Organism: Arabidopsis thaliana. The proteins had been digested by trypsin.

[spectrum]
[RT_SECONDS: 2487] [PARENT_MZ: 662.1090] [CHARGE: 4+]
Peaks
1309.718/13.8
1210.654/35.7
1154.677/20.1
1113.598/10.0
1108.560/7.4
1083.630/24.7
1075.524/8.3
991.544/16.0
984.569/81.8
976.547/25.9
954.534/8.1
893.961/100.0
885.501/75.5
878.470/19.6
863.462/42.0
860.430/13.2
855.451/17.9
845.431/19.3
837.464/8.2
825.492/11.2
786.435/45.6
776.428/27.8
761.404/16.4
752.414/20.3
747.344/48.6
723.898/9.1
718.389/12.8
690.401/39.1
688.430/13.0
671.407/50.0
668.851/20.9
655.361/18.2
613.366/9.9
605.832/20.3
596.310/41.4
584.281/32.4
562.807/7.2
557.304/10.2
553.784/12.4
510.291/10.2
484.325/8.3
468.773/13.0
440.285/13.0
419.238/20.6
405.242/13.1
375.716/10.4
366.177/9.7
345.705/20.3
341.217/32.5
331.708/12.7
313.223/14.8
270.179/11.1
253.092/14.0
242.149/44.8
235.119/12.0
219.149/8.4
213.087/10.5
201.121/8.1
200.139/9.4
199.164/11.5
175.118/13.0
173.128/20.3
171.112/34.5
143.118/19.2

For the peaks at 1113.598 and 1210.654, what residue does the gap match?
The residue mass of proline (P) is 97.053, which matches the gap of 97.056.

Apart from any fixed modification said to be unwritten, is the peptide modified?
None.

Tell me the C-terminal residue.
Arginine [R].

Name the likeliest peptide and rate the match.
SLVRPHFVTSPDVPHLSPVEIYR
Match probability: 99%

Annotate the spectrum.
m/z 175.12: y1
m/z 776.43: y6
m/z 863.46: y7
m/z 976.55: y8
m/z 1113.60: y9
m/z 557.30: y9++
m/z 1210.65: y10
m/z 605.83: y10++
m/z 1309.72: y11
m/z 655.36: y11++
m/z 761.40: y13++
m/z 855.45: y15++
m/z 201.12: b2
m/z 690.40: b6
m/z 345.71: b6++
m/z 837.46: b7
m/z 419.24: b7++
m/z 468.77: b8++
m/z 562.81: b10++
m/z 668.85: b12++
m/z 718.39: b13++
m/z 510.29: b9-H2O++
m/z 173.13: a2

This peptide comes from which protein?
DEAD-box ATP-dependent RNA helicase 40 (RH40, Q9SQV1), residues 396 to 418; number of other genes with the same peptide: 2.